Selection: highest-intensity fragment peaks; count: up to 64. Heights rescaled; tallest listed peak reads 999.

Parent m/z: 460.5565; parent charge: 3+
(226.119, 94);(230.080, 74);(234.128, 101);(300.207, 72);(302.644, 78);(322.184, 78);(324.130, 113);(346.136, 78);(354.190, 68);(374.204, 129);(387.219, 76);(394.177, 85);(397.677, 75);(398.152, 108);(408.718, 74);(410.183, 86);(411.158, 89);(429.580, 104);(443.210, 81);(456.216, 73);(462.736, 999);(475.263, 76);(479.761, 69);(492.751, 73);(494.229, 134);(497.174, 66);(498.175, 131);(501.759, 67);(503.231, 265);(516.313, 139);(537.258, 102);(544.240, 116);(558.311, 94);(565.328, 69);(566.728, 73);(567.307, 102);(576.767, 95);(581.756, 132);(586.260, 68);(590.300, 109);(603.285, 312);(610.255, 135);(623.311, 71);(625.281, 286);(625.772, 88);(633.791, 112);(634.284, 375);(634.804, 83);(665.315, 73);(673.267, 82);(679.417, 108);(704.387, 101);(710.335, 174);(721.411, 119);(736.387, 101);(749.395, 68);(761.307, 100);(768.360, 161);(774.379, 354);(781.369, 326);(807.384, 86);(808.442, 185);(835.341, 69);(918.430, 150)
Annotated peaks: 710.34: y6 | 781.37: y7 | 918.43: y8 | 503.23: y9++ | 576.77: y10++ | 633.79: y11++ | 494.23: y9-H2O++ | 625.28: y11-NH3++
Match: INFSHADYEGVK
How sure: 0.99
Modifications: none | Molecular formula: C62H90N16O20 | Calculated monoisotopic mass: 1378.6517 Da | Mass error: -2.9 ppm | Neutral mass: 1378.648 Da

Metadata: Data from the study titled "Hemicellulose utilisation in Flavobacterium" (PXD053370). Sample from Flavobacterium sp. F52. Sample conditions: strain: DSM2064 (UW101); material: whole cells; medium: minimal A medium with xyloglucan. The protease used was trypsin. Spectra from Orbitrap Fusion.